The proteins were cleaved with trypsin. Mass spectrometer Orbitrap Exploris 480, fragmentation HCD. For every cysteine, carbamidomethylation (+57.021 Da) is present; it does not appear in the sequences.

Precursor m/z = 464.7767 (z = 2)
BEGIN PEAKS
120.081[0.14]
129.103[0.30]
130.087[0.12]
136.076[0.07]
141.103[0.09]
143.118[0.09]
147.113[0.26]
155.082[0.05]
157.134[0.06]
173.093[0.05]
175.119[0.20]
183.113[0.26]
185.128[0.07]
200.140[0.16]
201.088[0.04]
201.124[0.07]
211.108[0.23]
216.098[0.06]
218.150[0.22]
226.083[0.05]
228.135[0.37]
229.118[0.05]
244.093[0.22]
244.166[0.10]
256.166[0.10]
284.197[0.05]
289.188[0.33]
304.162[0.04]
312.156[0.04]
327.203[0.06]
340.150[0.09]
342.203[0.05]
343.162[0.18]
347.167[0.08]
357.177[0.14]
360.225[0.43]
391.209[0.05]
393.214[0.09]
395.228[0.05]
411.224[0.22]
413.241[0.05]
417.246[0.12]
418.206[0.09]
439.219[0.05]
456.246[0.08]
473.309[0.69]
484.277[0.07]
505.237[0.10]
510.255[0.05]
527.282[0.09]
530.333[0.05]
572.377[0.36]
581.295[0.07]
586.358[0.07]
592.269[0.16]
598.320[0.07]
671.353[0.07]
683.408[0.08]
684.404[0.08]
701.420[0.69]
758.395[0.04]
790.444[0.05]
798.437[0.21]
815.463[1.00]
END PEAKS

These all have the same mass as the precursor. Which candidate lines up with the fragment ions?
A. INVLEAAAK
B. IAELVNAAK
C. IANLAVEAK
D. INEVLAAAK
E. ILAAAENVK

INEVLAAAK, labeled D. b and y ions matched to peaks: 8 for A, 5 for B, 4 for C, 11 for D and 3 for E.

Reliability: 99%
Peak identities: 129.10 y1-H2O; 130.09 y1-NH3; 147.11 y1; 157.13 LA-CO internal; 185.13 LA internal; 200.14 a2; 201.12 y2-NH3; 211.11 b2-NH3; 216.10 NE-CO internal; 218.15 y2; 226.08 NE-H2O internal; 228.14 b2; 229.12 EV internal; 244.09 NE internal; 256.17 LAA internal; 284.20 VLA internal; 289.19 y3; 327.20 LAAA internal; 340.15 b3-NH3; 342.20 EVL internal; 343.16 NEV internal; 357.18 b3; 360.23 y4; 413.24 EVLA internal; 439.22 b4-NH3; 456.25 b4; 473.31 y5; 572.38 y6; 683.41 y7-H2O; 701.42 y7; 798.44 y8-NH3; 815.46 y8